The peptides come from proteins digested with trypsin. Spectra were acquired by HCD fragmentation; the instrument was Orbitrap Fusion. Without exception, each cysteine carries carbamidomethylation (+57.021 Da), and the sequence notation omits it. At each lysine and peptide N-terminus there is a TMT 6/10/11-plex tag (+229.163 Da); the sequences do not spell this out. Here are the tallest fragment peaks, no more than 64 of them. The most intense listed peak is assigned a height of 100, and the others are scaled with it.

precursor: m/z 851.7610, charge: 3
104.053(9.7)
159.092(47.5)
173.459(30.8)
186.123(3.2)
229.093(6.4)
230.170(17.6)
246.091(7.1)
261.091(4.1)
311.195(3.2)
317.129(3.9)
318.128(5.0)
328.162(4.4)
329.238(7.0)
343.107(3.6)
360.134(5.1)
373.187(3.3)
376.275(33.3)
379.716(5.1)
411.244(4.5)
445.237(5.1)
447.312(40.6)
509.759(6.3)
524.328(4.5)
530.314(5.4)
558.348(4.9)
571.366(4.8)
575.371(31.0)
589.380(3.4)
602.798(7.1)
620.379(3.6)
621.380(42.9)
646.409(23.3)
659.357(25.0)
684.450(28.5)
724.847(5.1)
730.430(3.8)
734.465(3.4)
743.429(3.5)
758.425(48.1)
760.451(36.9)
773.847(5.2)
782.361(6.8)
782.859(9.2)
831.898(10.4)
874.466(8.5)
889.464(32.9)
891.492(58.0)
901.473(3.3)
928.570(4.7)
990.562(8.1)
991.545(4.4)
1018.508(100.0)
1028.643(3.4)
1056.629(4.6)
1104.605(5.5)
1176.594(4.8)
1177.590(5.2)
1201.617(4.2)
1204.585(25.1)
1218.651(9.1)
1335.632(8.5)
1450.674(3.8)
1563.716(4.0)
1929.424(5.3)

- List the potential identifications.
  #1 SVNEVMEWMNNVMNAQAK (confidence 98%)

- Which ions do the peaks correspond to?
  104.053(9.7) [imm M]
159.092(47.5) [imm W]
173.459(30.8) [?]
186.123(3.2) [?]
229.093(6.4) [int(NN)]
230.170(17.6) [cleaved tag]
246.091(7.1) [int(MN)]
261.091(4.1) [int(ME)]
311.195(3.2) [?]
317.129(3.9) [int(MNA)]
318.128(5.0) [int(WM)]
328.162(4.4) [int(NNV)]
329.238(7.0) [?]
343.107(3.6) [?]
360.134(5.1) [int(MNN)]
373.187(3.3) [?]
376.275(33.3) [y1]
379.716(5.1) [?]
411.244(4.5) [?]
445.237(5.1) [?]
447.312(40.6) [y2]
509.759(6.3) [?]
524.328(4.5) [?]
530.314(5.4) [b3]
558.348(4.9) [y3-NH3]
571.366(4.8) [?]
575.371(31.0) [y3]
589.380(3.4) [?]
602.798(7.1) [?]
620.379(3.6) [?]
621.380(42.9) [?]
646.409(23.3) [y4]
659.357(25.0) [b4]
684.450(28.5) [?]
724.847(5.1) [?]
730.430(3.8) [a5]
734.465(3.4) [?]
743.429(3.5) [y5-NH3]
758.425(48.1) [b5]
760.451(36.9) [y5]
773.847(5.2) [?]
782.361(6.8) [?]
782.859(9.2) [?]
831.898(10.4) [?]
874.466(8.5) [y6-NH3]
889.464(32.9) [b6]
891.492(58.0) [y6]
901.473(3.3) [?]
928.570(4.7) [?]
990.562(8.1) [y7]
991.545(4.4) [?]
1018.508(100.0) [b7]
1028.643(3.4) [?]
1056.629(4.6) [?]
1104.605(5.5) [y8]
1176.594(4.8) [a8]
1177.590(5.2) [a8+i]
1201.617(4.2) [y9-NH3]
1204.585(25.1) [b8]
1218.651(9.1) [y9]
1335.632(8.5) [b9]
1450.674(3.8) [?]
1563.716(4.0) [b11]
1929.424(5.3) [?]

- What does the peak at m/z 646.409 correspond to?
  The peak at m/z 646.409 comes from y4, that is, the last 4 residues (AQAK), charge 1+.

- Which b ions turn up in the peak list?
  b3, b4, b5, b6, b7, b8, b9 and b11.

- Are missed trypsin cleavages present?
  The peptide contains none.